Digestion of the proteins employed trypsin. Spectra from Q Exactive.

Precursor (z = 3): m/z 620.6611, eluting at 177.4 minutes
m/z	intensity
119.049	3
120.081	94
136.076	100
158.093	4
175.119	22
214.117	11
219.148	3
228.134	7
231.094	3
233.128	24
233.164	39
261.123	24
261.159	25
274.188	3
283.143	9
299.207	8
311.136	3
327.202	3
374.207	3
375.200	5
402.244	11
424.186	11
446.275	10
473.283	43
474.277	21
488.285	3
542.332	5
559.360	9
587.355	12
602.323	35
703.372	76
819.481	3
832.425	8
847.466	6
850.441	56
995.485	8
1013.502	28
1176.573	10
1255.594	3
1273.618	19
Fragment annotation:
  175.12 y1 +R
  274.19 y2 +V
  402.24 y3 +Q
  473.28 y4 +A
  602.32 y5 +E
  703.37 y6 +T
  850.44 y7 +F
  1013.50 y8 +Y
  1176.57 y9 +Y
  1273.62 y10 +P
  261.16 b2 +IF
  587.36 b6
  847.47 b8 +PY
  158.09 y1-NH3
  832.43 y7-H2O
  995.49 y8-H2O
  233.16 a2
  559.36 a6
  214.12 int(VGG)
  228.13 int(QV)
  233.13 int(PY-CO)
  261.12 int(PY)
  283.14 int(YF-CO)
  311.14 int(YF)
  327.20 int(VGGL)
  374.21 int(LPY)
  424.19 int(PYY)
  120.08 immonium F
  136.08 immonium Y
Possible sequences:
1) IFVGGLPYYFTEAQVR - 0.99
Modified residues: none; Molecular formula: C90H130N20O23; Calculated monoisotopic mass: 1858.9618 Da; Precursor mass error: -0.2 ppm; Bond coverage: 11 of 15; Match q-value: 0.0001; Residues whose order the peaks leave open: I1-F2, V3-L6